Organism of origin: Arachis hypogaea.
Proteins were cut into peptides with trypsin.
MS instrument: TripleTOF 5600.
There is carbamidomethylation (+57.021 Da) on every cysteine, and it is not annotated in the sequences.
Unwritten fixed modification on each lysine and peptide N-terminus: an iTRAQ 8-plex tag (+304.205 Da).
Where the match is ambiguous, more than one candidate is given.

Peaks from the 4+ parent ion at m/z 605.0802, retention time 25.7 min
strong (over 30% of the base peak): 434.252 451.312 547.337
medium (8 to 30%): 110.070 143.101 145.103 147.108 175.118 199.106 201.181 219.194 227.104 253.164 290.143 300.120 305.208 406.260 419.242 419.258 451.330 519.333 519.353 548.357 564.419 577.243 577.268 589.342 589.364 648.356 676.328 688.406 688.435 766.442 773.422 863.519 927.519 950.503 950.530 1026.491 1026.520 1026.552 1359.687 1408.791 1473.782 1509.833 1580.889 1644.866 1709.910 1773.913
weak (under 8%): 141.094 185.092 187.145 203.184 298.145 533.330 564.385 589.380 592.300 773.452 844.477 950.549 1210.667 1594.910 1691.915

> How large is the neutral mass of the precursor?
Using (m/z − 1.00728) × 4, the mass is 2416.292 Da.

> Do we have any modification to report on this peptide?
Yes. Modification list: oxidation on M13.

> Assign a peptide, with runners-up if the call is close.
ELPEATILRPAVM[Oxidation]VGTEDR (almost certain, 99%)

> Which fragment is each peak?
175.12 [y1], 290.14 [y2], 406.26 [a1], 434.25 [b1], 519.35 [a2], 547.34 [b2], 577.27 [y5], 676.33 [y6], 773.42 [b4], 844.48 [b5], 927.52 [b6-18], 1026.52 [y10-64], 1359.69 [y12], 1408.79 [y13-64], 1509.83 [y14-64], 1644.87 [y15], 1709.91 [y16-64], 1773.91 [y16]

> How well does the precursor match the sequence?
The error is -0.9 ppm relative to the theoretical m/z of 605.0807.

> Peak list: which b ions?
b1, b2, b4 and b5.

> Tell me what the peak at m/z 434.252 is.
Ion: b1. m/z: 434.252. Corresponds to the first residue (E), charge 1+.

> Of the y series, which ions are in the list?
y1, y2, y5, y6, y12, y15 and y16.